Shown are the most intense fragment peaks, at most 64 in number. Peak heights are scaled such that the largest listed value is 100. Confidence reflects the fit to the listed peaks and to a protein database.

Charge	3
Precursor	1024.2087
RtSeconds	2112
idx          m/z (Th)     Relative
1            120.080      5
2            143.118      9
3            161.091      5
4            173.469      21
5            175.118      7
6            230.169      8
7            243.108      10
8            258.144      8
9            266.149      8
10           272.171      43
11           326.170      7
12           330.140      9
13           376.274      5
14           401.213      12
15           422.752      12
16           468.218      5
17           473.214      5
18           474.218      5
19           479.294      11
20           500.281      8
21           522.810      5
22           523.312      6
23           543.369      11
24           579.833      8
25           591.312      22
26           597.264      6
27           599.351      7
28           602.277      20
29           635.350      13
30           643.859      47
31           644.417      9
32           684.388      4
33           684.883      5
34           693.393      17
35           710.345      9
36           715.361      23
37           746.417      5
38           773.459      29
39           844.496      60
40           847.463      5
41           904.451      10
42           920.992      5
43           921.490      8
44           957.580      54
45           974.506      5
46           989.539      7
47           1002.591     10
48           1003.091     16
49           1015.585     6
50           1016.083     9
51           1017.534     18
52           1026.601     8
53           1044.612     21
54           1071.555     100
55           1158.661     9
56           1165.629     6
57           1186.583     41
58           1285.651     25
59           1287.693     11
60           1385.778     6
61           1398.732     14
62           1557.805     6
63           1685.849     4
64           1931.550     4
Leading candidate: [+229.1629]-SILTEALSNQVESALVDPNNFVVEPR
Match confidence: near certain, 99%
Monoisotopic mass: 3069.6185 Da | Precursor error: -4.6 ppm | Bonds covered: 19 of 25 | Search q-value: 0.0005 | Source protein: mRNA export factor GLE1 (GLE1, G0S7F3) | Residues: 276-301 | Species: Chaetomium thermophilum | Observed mass: 3069.604 Da | Order taken from the database: S1-L3, Q10-V11, E12-A14
Fragment matches:
Imm-F 120.080
y1 175.118
cleaved tag 230.169
int(NQ) 243.108
y2 272.171
int(VEP) 326.170
int(SNQ) 330.140
y3 401.213
int(PNNF) 473.214
y4 500.281
b3 543.369
y5 599.351
b4 644.417
y6 746.417
b5 773.459
b6 844.496
b7 957.580
y8 974.506
b8-H2O 1026.601
b8 1044.612
y9 1071.555
b9 1158.661
y10 1186.583
y11 1285.651
b11 1385.778
y12 1398.732
y15 1685.849

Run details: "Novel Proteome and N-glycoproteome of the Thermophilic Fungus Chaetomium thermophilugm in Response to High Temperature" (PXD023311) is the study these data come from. The sample comes from Thermochaetoides thermophila. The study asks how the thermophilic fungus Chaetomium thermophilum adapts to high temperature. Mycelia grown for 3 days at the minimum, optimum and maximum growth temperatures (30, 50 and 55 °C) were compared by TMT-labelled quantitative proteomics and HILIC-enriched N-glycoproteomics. Conditions of this sample: strain: CGMCC 3.17990; material: mycelium; medium: CCM medium; time: 3 days growth; temperature: 30, 50 and 55 °C mixed in one TMT set; fraction: 5. Cleaved with trypsin. Fragment spectra were generated by HCD and measured on Q Exactive Plus.